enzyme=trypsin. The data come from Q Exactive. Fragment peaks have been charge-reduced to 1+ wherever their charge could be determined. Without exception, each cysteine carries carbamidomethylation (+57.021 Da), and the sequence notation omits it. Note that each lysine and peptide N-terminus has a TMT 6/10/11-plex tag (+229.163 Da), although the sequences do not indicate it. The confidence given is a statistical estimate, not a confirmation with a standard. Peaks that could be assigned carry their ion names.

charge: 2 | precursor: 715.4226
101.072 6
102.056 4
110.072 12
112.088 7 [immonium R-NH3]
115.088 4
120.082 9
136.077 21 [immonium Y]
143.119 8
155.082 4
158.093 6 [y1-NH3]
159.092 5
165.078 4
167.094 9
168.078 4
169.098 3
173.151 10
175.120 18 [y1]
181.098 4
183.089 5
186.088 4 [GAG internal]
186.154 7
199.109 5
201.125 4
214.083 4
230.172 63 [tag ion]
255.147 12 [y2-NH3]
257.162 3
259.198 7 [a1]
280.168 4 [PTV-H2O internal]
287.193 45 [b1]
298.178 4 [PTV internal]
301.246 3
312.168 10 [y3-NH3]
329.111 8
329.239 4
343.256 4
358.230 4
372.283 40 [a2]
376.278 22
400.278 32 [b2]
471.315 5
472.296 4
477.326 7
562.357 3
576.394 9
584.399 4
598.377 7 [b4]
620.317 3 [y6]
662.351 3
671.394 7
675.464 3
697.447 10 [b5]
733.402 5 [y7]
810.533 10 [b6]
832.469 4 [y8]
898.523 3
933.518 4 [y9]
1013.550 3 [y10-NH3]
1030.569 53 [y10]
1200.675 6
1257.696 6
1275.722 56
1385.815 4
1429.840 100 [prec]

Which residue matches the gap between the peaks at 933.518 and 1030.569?
Observed difference: 97.051. Matching residue: proline (P). Residue mass: 97.053.

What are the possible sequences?
GIPTVLYGAGPR (99%)

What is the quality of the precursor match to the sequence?
A theoretical m/z of 715.4219 puts the error at +1.0 ppm.

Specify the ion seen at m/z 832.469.
The ion observed at m/z 832.469 is y8. It represents the last 8 residues (VLYGAGPR), charge 1+.

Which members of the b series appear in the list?
b1, b2, b4, b5 and b6.

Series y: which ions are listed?
y1, y6, y7, y8, y9 and y10.